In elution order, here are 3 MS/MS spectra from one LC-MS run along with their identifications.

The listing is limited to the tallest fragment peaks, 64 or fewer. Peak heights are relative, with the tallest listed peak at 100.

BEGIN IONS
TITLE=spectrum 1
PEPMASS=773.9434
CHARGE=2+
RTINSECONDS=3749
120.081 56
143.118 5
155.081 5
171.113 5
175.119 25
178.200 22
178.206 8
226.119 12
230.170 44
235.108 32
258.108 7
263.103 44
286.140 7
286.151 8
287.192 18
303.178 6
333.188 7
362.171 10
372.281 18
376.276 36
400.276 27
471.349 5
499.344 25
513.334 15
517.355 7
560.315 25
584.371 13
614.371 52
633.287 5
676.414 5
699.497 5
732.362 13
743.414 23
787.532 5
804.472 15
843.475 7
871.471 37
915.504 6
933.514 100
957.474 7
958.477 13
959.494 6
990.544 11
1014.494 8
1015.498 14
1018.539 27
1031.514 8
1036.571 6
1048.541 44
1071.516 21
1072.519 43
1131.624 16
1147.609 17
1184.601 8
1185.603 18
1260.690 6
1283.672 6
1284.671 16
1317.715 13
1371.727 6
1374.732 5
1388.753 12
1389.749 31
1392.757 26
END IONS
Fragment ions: 175.12 y1 +R, 303.18 y2 +Q, 676.41 y5 +FLL, 804.47 y6 +Q, 933.51 y7 +E, 1048.54 y8 +N(deam), 1147.61 y9 +V, 1260.69 y10 +I, 287.19 b1 +(tmt)-G, 400.28 b2 +I, 499.34 b3 +V, 614.37 b4 +N(deam), 743.41 b5 +E, 871.47 b6 +Q, 1018.54 b7 +F, 1131.62 b8 +L, 286.15 y2-NH3, 915.50 y7-H2O, 1031.51 y8-NH3, 372.28 a2, 471.35 a3, 843.48 a6, 990.54 a7, 258.11 EQ internal, 120.08 immonium F, 230.17 tag ion
Top candidate: (tmt)-GIVN(deam)EQFLLQR, 0.99
Formula: C67[13C]4H116N17[15N]O20
Protein match: Very long-chain specific acyl-CoA dehydrogenase, mitochondrial (Acadvl, P50544)
Observed mass: 1545.872 Da

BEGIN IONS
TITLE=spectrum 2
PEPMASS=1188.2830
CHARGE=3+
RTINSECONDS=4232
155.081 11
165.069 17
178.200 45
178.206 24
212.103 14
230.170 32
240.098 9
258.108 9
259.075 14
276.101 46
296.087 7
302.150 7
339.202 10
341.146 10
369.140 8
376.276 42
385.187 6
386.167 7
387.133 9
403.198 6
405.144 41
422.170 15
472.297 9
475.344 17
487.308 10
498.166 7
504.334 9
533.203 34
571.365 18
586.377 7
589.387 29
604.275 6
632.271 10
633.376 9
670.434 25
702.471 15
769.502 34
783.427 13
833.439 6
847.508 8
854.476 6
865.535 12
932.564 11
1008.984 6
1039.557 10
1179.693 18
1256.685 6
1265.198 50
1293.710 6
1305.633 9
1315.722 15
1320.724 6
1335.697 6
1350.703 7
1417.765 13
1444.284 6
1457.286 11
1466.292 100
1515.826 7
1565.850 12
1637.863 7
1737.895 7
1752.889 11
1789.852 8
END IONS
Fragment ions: 376.28 y1 +K(tmt), 475.34 y2 +V, 589.39 y3 +N, 702.47 y4 +I, 865.54 y5 +Y, 1179.69 y8 +SNL, 1565.85 y11 +RDD, 783.43 y11^2+, 1737.90 y13 +GD, 1039.56 y16^2+ +LQV, 1265.20 y21^2+, 1315.72 y22^2+ +T, 1417.77 y24^2+ +GF, 1466.29 y25^2+ +P, 1515.83 y26^2+ +V, 276.10 b2 +M(ox)Q, 405.14 b3 +E, 533.20 b4 +Q, 632.27 b5 +V, 1256.69 y21-NH3^2+, 1457.29 y25-H2O^2+, 212.10 b2-CH4SO, 259.08 b2-NH3, 341.15 b3-CH4SO, 387.13 b3-H2O, 604.28 a5, 155.08 PG internal, 240.10 QE-H2O internal, 258.11 QE internal, 302.15 PGF internal, 339.20 PGLA internal, 386.17 QEQ internal, 403.20 PGFT internal, 230.17 tag ion
Top candidate: M(ox)QEQVPGFTPGLAILQVGDRDDSNLYINVK(tmt), 0.99
Formula: C154[13C]4H253N40[15N]O50S
Protein match: C-1-tetrahydrofolate synthase, cytoplasmic (Mthfd1, Q922D8)
Observed mass: 3561.827 Da

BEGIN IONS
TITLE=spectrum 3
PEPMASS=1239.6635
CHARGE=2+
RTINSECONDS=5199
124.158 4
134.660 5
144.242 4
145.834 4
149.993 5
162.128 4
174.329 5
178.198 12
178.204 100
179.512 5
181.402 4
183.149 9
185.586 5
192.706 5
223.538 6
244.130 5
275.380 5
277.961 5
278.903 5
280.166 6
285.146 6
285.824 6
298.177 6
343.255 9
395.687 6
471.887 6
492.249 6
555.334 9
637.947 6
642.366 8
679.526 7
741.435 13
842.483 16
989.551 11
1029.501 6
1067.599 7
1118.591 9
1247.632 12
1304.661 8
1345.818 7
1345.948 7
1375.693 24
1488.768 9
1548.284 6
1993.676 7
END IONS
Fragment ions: 343.26 b1 +(tmt)-L, 555.33 b3 +PD, 642.37 b4 +S, 741.44 b5 +V, 842.48 b6 +T, 989.55 b7 +F, 1118.59 b8 +E, 1247.63 b9 +E, 1304.66 b10 +G, 1375.69 b11 +A, 1488.77 b12 +L, 244.13 SVG internal, 280.17 PLS-H2O internal, 298.18 PLS internal
Top candidate: (tmt)-LPDSVTFEEGALIEPLSVGIY, 0.99
Formula: C112[13C]4H181N22[15N]O36
Protein match: Sorbitol dehydrogenase (Sord, Q64442)
Observed mass: 2477.312 Da

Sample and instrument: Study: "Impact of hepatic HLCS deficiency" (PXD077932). The origin of the sample is Mus musculus. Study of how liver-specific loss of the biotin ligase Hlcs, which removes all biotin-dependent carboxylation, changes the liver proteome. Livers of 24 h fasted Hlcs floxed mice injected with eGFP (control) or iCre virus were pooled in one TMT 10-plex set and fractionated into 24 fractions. Recorded for this sample: run type: fraction series; material: liver; genotype: Hlcs floxed; time: 24 h fasted; tmt mix: eGFP-injected control and iCre-injected Hlcs liver knockout; fraction: 3. Enzyme: trypsin. Measured on Orbitrap Fusion Lumos (HCD).